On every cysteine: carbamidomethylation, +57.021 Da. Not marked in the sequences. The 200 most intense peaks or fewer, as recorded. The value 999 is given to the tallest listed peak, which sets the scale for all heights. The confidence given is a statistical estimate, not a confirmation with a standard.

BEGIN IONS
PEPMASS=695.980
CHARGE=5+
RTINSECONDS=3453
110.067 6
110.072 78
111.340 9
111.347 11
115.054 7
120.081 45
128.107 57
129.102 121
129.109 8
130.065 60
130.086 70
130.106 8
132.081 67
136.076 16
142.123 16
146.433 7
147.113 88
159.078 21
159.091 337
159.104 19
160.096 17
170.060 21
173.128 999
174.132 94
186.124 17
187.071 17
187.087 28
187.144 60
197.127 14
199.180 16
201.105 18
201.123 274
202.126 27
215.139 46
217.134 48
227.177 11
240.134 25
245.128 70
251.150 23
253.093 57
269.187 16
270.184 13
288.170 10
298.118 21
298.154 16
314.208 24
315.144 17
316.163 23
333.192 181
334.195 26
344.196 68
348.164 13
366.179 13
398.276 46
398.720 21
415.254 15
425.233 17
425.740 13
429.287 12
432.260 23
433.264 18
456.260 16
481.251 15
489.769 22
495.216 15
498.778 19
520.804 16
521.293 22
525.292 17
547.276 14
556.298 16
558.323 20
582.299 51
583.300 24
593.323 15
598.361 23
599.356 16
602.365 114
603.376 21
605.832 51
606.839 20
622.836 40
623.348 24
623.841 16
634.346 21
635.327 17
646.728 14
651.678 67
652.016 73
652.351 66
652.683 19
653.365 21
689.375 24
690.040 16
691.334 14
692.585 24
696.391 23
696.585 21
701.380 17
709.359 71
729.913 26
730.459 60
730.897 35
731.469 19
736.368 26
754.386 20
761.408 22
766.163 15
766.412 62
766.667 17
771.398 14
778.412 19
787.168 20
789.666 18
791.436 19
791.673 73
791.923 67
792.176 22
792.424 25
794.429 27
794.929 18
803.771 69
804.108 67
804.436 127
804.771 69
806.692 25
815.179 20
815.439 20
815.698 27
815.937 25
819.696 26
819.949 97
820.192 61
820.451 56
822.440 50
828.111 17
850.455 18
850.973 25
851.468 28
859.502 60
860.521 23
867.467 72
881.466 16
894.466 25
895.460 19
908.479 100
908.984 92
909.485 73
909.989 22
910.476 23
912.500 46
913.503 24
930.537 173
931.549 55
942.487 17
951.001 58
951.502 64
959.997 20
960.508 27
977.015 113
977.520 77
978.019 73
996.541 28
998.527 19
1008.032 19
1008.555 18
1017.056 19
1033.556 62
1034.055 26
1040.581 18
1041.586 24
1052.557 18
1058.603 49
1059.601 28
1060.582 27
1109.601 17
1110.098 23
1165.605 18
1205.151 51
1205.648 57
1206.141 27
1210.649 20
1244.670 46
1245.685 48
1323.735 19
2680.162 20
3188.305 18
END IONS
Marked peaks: y1 +K = 147.11 | y2 +W = 333.19 | y3 +V = 432.26 | y5 +GL = 602.37 | y6 +K = 730.46 | y7 +E = 859.50 | y8 +A = 930.54 | y9 +Q = 1058.60 | y10 +W = 1244.67 | y10++ = 622.84 | y12++ +TL = 729.91 | y13++ +E = 794.43 | y14++ +I = 850.97 | y15++ +D = 908.48 | y16++ +H = 977.02 | y16+++ = 651.68 | y17++ +I = 1033.56 | y17+++ = 689.38 | y20++ +PFV = 1205.15 | y20+++ = 803.77 | b2 +SI = 201.12 | b3 +L = 314.21 | b4 +T = 415.25 | b10 = 996.54 | b10++ = 498.78 | y1-H2O = 129.10 | y1-NH3 = 130.09 | y2-NH3 = 316.16 | y9-H2O = 1040.58 | y9-NH3 = 1041.59 | y9-H2O++ = 520.80 | y9-NH3++ = 521.29 | b10-H2O++ = 489.77 | b11-H2O++ = 525.29 | b16-NH3++ = 822.44 | a2 = 173.13 | internal TG = 159.08 | internal GK = 186.12 | internal LT-CO = 187.14 | internal LT-H2O = 197.13 | internal IL-CO = 199.18 | internal LT = 215.14 | internal PF-CO = 217.13 | internal IL = 227.18 | internal PF = 245.13 | internal IH = 251.15 | internal HD = 253.09 | internal WQ = 315.14 | internal PFV = 344.20 | internal IHD = 366.18 | internal KGLV = 398.28 | internal GLVW = 456.26 | internal HDIE = 495.22 | Imm-H = 110.07 | Imm-F = 120.08 | Imm-W = 159.09 | Imm-W 13C = 160.10 | a2 13C = 174.13 | b2 13C = 202.13 | y2 13C = 334.20 | y16+++ 13C = 652.02 | y16+++ 13C2 = 652.35 | y16+++ 13C3 = 652.68 | y6 13C = 731.47 | y13++ 13C = 794.93 | y20+++ 13C = 804.11 | y20+++ 13C2 = 804.44 | y20+++ 13C3 = 804.77 | y14++ 13C = 851.47 | y15++ 13C = 908.98 | y15++ 13C2 = 909.49 | y15++ 13C3 = 909.99 | y8 13C = 931.55 | y16++ 13C = 977.52 | y16++ 13C2 = 978.02 | y17++ 13C = 1034.06 | y9 13C = 1059.60 | y20++ 13C = 1205.65 | y20++ 13C2 = 1206.14
Peptide call: SILTGKASHTAPFVIHDIETLWQAEKGLVWK
Match probability: 0.99
PTMs: none | Theoretical neutral mass: 3474.8664 Da | Bonds covered: 20 of 30 | Source protein: Peroxisome proliferator-activated receptor delta (PPARD, Q03181) | Residues: 199-229

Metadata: Taxonomy: Homo sapiens. Protease for the digest: trypsin. Fragment ions were generated by HCD.